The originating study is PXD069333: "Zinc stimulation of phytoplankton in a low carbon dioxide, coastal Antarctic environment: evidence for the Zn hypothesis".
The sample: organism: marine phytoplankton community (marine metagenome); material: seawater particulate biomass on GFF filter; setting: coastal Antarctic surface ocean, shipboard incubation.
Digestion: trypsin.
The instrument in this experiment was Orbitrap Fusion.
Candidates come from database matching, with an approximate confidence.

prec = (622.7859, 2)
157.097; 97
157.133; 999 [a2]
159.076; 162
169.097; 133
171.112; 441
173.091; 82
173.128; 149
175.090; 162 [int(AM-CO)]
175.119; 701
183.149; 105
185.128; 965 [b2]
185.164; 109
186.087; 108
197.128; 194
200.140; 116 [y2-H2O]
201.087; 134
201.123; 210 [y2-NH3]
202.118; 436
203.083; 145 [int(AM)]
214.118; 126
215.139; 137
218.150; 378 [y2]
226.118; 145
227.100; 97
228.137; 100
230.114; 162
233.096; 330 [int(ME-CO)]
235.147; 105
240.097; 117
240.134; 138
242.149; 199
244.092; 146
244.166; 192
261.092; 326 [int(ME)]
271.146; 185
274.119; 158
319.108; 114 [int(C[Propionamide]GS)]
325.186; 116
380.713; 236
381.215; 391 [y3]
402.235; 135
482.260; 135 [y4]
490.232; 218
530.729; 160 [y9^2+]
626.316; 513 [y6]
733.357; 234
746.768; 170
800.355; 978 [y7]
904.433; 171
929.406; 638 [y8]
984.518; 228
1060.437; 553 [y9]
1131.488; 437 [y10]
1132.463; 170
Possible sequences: {"LAMEC[Propionamide]GSTYAK": "very likely"}
Mods: propionamide on C5
Precursor neutral mass: 1243.557 Da
Order not shown by the fragments: G6-S7, A10-K11